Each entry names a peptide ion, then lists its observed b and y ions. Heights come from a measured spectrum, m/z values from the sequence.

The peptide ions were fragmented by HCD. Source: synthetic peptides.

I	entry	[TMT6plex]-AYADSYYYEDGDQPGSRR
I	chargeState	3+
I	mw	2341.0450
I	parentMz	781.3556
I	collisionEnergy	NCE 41
Product m/z	RelativeIntensity	Ion
175.119	0.59	y1
286.667	0.35	y5^2
301.207	0.37	b1
350.696	0.47	y6^2
436.720	0.29	y8^2
464.271	0.28	b2
475.274	0.06	y4
535.308	0.20	b3
572.326	0.15	y5
650.335	1.00	b4
700.385	0.13	y6
737.367	0.86	b5
846.866	0.06	y14^2
872.433	0.41	y8
900.430	0.53	b6
1063.493	0.18	b7
END

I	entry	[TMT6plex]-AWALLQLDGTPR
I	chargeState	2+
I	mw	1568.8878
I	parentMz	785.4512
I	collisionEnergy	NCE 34
Product m/z	RelativeIntensity	Ion
175.119	0.10	y1
272.172	0.17	y2
301.207	0.49	b1
373.219	0.02	y3
430.241	1.00	y4
487.287	0.30	b2
545.268	0.05	y5
558.324	0.46	b3
658.352	0.05	y6
671.408	0.51	b4
784.492	0.28	b5
786.410	0.08	y7
899.495	0.12	y8
912.550	0.20	b6
1012.579	0.12	y9
1025.635	0.05	b7
1083.616	0.17	y10
1140.661	0.18	b8
1197.683	0.03	b9
1269.695	0.19	y11
1298.731	0.03	b10
END

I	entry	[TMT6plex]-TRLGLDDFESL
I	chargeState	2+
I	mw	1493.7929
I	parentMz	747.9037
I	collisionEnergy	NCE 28
Product m/z	RelativeIntensity	Ion
132.102	0.04	y1
219.134	0.19	y2
331.218	0.02	b1
348.177	0.02	y3
385.758	0.02	b5^2
443.271	0.58	b6^2
487.319	0.03	b2
495.245	0.01	y4
500.785	1.00	b7^2
574.319	0.09	b8^2
600.403	0.01	b3
610.272	0.01	y5
638.840	0.73	b9^2
682.356	0.45	b10^2
770.509	0.01	b5
885.536	0.03	b6
1000.562	0.06	b7
1147.631	0.03	b8
1276.673	0.07	b9
END

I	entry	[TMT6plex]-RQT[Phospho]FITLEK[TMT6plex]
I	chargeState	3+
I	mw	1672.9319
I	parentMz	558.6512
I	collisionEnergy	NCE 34
Product m/z	RelativeIntensity	Ion
193.639	0.04	b1^2
257.669	0.11	b2^2
348.176	0.30	b3^2
360.229	0.03	y4^2
376.276	0.45	y1
386.271	0.04	b1
421.710	0.05	b4^2
478.252	0.31	b5^2
505.318	0.61	y2
528.776	0.04	b6^2
585.318	0.04	b7^2
618.402	0.45	y3
649.839	0.03	b8^2
719.450	1.00	y4
832.534	0.23	y5
979.603	0.22	y6
END

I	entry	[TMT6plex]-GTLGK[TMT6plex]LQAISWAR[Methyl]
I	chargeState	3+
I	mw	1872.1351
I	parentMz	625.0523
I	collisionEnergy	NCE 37
Product m/z	RelativeIntensity	Ion
189.135	1.00	y1
287.192	0.13	b1
388.239	0.18	b2
446.251	0.05	y3
458.305	0.49	b5^2
501.323	0.16	b3
514.847	0.31	b6^2
533.283	0.27	y4
558.345	0.11	b4
578.876	0.83	b7^2
614.395	0.81	b8^2
646.367	0.20	y5
658.406	0.07	y9^2
670.937	0.49	b9^2
686.917	0.24	y10^2
714.453	0.79	b10^2
717.404	0.29	y6
743.459	0.21	y11^2
793.983	0.30	y12^2
807.493	0.18	b11^2
843.011	0.27	b12^2
845.463	0.25	y7
958.547	0.14	y8
END

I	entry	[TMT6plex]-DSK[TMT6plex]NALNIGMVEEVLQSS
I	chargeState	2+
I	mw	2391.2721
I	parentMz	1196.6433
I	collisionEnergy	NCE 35
Product m/z	RelativeIntensity	Ion
106.050	0.02	y1
321.140	0.03	y3
345.197	0.10	b1
432.229	0.01	b2
434.225	0.01	y4
686.403	0.37	b9^2
751.924	0.46	b10^2
789.487	0.02	b3
801.458	0.37	b11^2
865.979	0.46	b12^2
903.530	0.05	b4
930.500	1.00	b13^2
974.567	0.06	b5
980.035	0.39	b14^2
981.032	0.01	y16^2
1036.577	0.11	b15^2
1087.651	0.08	b6
1100.606	0.04	b16^2
1144.122	0.02	b17^2
1201.694	0.10	b7
1314.778	0.06	b8
1371.800	0.04	b9
1502.840	0.04	b10
1601.909	0.02	b11
1730.951	0.02	b12
1859.994	0.01	b13
END

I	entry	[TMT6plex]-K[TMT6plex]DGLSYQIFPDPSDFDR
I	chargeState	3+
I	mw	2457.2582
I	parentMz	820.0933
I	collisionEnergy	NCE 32
Product m/z	RelativeIntensity	Ion
175.119	0.16	y1
351.731	0.15	b2^2
368.667	0.03	y6^2
380.242	0.02	b3^2
436.784	0.05	b4^2
437.214	0.14	y3
474.707	0.05	y8^2
480.300	0.11	b5^2
548.241	0.05	y9^2
552.241	0.01	y4
561.832	0.15	b6^2
587.428	0.01	b1
625.861	1.00	b7^2
639.273	0.01	y5
682.403	0.59	b8^2
702.455	0.03	b2
736.326	0.97	y6
755.937	0.34	b9^2
851.353	0.04	y7
861.977	0.24	b11^2
872.561	0.03	b4
948.406	0.34	y8
959.593	0.03	b5
1011.533	0.01	b14^2
1095.474	0.15	y9
1122.656	0.04	b6
1142.581	0.02	b16^2
1208.558	0.05	y10
1250.714	0.07	b7
1336.617	0.01	y11
1363.799	0.04	b8
1510.867	0.02	b9
END

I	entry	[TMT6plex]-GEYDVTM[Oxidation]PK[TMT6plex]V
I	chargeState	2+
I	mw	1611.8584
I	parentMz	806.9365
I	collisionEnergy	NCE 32
Product m/z	RelativeIntensity	Ion
287.192	0.09	b1
416.234	0.34	b2
475.344	0.05	y2
572.397	0.97	y3
579.298	0.15	b3
694.325	1.00	b4
719.432	0.11	y4
748.397	0.30	b9^2
793.393	0.34	b5
820.480	0.16	y5
894.441	0.30	b6
919.548	0.18	y6
1041.476	0.18	b7
1197.639	0.07	y8
END